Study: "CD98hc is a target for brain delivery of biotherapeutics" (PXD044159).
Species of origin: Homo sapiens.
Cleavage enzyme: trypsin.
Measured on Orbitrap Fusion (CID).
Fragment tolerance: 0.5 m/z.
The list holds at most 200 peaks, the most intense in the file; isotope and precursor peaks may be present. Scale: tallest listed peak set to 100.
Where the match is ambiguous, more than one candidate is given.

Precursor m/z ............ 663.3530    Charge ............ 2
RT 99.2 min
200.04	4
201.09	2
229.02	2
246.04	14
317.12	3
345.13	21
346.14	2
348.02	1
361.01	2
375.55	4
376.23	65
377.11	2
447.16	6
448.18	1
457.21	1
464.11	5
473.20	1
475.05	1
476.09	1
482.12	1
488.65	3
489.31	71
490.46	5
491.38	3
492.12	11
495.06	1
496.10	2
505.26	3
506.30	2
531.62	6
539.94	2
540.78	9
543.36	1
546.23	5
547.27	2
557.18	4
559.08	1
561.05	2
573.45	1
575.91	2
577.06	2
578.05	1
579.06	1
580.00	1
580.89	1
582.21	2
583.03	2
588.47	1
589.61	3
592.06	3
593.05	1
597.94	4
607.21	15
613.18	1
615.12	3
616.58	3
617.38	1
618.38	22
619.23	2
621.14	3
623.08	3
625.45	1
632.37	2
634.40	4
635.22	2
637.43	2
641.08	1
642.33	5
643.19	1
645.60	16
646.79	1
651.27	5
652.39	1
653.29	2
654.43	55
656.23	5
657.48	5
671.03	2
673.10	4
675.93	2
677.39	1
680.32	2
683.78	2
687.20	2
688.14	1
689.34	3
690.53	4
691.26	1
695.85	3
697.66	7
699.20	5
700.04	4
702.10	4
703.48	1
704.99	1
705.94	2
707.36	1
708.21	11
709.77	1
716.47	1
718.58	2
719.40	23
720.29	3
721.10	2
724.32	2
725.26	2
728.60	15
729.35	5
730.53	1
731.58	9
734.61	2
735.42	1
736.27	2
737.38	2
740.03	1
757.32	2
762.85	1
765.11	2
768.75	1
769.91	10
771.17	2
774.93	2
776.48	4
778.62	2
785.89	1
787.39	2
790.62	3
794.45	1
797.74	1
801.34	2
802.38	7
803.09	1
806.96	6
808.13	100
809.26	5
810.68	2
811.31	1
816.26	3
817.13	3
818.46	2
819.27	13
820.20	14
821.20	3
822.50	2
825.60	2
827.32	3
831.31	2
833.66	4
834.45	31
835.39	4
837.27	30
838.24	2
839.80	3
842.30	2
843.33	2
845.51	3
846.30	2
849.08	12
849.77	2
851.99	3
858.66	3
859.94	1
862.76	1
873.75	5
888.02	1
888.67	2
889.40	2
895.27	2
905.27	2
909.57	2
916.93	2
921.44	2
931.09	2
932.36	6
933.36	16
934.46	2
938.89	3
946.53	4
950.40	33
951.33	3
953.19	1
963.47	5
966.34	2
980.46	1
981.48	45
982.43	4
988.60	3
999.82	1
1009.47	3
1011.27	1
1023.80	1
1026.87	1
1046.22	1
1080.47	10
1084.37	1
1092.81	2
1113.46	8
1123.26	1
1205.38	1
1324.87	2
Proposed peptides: {"MNVFDTELK[+229.1629]": "almost certain"}
PTMs: a TMT 6/10/11-plex tag on K9
Precursor mass error: +1.1 ppm
Protein match: Sarcoplasmic/endoplasmic reticulum calcium ATPase 2 (ATP2A2, P16615)
Species: Homo sapiens
Precursor neutral mass: 1324.691 Da
Peaks accounted for:
- y2, 489.31
- y1, 376.23
- parent-H2O++, 654.43
- y6, 981.48
- b8, 950.40
- y5, 834.45
- b7, 837.27
- y4, 719.40
- y3, 618.38
- b3, 345.13
- b8-NH3, 933.36
- b5, 607.21
- b2, 246.04
- b7-NH3, 820.20
- b7-H2O, 819.27
- b6, 708.21
- b4, 492.12
- y7, 1080.47
- y7++, 540.78
- b8-H2O, 932.36
- y6-H2O, 963.47
- y2 isotope, 490.46
- y6 isotope, 982.43
- y5 isotope, 835.39
- b8 isotope, 951.33
- b7-NH3 isotope, 821.20
- y4 isotope, 720.29
- a3, 317.12
- b7 isotope, 838.24
- y3 isotope, 619.23
- y1 isotope, 377.11
- b8-NH3 isotope, 934.46